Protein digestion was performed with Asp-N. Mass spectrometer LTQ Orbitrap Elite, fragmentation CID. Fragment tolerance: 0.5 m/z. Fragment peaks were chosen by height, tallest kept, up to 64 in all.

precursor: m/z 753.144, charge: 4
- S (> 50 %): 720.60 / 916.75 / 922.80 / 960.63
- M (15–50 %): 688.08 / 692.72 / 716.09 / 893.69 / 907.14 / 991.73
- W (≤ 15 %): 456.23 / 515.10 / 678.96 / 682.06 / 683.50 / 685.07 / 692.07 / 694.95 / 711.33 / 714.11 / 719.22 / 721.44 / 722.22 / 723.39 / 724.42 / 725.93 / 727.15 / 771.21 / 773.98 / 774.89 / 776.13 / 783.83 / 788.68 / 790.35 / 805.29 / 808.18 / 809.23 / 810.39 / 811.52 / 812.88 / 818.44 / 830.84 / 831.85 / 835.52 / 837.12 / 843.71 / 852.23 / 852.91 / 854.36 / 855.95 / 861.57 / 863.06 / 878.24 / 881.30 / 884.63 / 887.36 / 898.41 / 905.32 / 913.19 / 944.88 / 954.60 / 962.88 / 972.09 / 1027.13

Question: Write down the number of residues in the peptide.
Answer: 30 residues.

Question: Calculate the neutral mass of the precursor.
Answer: With 1.00728 as the proton mass, (m/z − 1.00728) × 4 = 3008.547 Da.

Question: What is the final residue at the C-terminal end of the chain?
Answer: Leucine or isoleucine (L/I).

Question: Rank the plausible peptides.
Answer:
1. DKIVPGLYAAGEAAC[Carbamidomethyl]VSVHGGNRLGANSLL	near certain

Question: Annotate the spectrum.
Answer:
- 456.23: b(4)
- 812.88: b(24)^3
- 863.06: y(17)^2
- 893.69: b(27)^3
- 922.80: b(28)^3 or y(28)^3
- 960.63: b(29)^3
- 991.73: y(20)^2

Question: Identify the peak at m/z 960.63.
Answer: The peak at m/z 960.63 is the ion b(29)^3, which here means the first 29 residues (DKIVPGLYAAGEAACVSVHGGNRLGANSL), charge 3+.

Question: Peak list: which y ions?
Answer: y17 and y20.

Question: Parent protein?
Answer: Probable succinate dehydrogenase [ubiquinone] flavoprotein subunit, mitochondrial (sdh1, Q9UTJ7), residues 423 to 452.

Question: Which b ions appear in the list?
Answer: b4, b24, b27 and b29.